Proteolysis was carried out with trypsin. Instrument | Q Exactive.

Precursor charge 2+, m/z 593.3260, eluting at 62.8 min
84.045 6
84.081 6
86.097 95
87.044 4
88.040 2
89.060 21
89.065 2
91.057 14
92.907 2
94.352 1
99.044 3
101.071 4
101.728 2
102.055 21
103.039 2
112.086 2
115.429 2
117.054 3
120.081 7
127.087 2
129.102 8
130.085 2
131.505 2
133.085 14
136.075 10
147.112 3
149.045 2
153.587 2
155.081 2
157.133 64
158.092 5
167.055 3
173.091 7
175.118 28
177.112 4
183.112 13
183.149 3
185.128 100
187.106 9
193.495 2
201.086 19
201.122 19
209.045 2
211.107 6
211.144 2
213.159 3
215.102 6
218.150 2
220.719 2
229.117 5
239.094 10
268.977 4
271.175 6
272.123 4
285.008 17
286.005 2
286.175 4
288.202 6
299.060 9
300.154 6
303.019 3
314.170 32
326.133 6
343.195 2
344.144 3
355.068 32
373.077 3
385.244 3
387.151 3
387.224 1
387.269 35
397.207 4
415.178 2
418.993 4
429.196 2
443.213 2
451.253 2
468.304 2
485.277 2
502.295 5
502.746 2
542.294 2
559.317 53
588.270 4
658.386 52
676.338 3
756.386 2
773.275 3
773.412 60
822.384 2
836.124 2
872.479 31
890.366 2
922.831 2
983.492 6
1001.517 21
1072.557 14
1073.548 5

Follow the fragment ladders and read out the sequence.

The precursor ion (m/z 593.3260, charge 2+) has a neutral mass of 1184.637 Da.

y series, C-terminal end first, starting from the mass of water plus a proton (19.018):
y1 175.118: +156.100 = R
y2 288.202: +113.084 = L/I
y3 387.269: +99.067 = V
y4 502.295: +115.026 = D
y5 559.317: +57.022 = G
y6 658.386: +99.069 = V
y7 773.412: +115.026 = D
y8 872.479: +99.067 = V
y9 1001.517: +129.038 = E
y10 1072.557: +71.040 = A
The last y ion falls 113.09 short of MH+, which corresponds to L/I

From the N-terminus, the b series, with one proton (1.007) as its origin:
b2 185.128: +184.121 = possibly A + L/I
b3 314.170: +129.042 = E

So the match is LAEVDVGDVLR, and its mass works out to 1184.640 Da. Caveat: nothing in these steps tells L from I.

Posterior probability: 0.99
Ion assignments:
84.045	immonium E-18
86.097	immonium L/I
88.040	immonium D
102.055	immonium E
112.086	immonium R-17
157.133	a2
158.092	y1-17
173.091	int AE-28
175.118	y1
185.128	b2
187.106	int VD-28
201.086	int AE
201.122	int EV-28
211.107	int EV-18
213.159	int VL
215.102	int VD
229.117	int EV
271.175	y2-17
272.123	int DVG
286.175	a3
288.202	y2
300.154	int AEV
314.170	b3
326.133	int EVD-18
344.144	int EVD
387.151	int DVGD
387.269	y3
415.178	int AEVD
443.213	int EVDV
502.295	y4
542.294	y5-17
559.317	y5
658.386	y6
756.386	y7-17
773.412	y7
872.479	y8
1001.517	y9
1072.557	y10